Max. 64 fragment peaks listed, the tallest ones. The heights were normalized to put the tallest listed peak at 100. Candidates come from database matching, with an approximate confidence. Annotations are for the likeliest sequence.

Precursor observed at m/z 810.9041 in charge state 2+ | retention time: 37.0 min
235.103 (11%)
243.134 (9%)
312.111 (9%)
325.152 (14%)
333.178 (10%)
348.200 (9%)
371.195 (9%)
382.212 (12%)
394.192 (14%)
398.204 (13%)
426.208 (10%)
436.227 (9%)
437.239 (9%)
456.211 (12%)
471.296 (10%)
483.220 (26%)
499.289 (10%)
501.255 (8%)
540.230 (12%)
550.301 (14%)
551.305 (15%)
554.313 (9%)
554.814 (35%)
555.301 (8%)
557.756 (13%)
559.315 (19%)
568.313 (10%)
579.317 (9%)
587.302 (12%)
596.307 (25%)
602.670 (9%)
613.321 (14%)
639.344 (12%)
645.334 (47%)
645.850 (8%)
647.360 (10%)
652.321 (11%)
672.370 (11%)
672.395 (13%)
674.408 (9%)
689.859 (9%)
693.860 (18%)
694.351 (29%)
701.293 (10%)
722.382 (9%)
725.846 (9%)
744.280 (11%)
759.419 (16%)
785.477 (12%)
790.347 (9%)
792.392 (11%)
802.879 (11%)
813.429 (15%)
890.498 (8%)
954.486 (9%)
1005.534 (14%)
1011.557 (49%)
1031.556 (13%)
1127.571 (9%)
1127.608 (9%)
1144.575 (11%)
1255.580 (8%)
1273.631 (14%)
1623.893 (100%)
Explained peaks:
672.395: y6
785.477: y7 +L
1144.575: y10 +DDE
1273.631: y11 +E
693.860: y12^2 +I
Proposed sequence: AYIEDDELVEVTPK (0.90)
Mods: none
Chemical formula: C72H113N15O27
Bonds covered: 5 of 13
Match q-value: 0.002
Taxon: Caulobacter vibrioides
Measured neutral mass: 1619.794 Da
Termini: one end was not made by the enzyme

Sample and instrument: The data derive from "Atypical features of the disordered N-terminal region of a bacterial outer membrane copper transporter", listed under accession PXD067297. Source organism: Caulobacter vibrioides NA1000. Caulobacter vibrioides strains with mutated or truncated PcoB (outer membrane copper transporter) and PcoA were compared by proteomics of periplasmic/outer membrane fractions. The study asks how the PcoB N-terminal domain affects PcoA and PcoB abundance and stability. Enzymatic digestion was performed using trypsin. Source instrument: timsTOF Pro.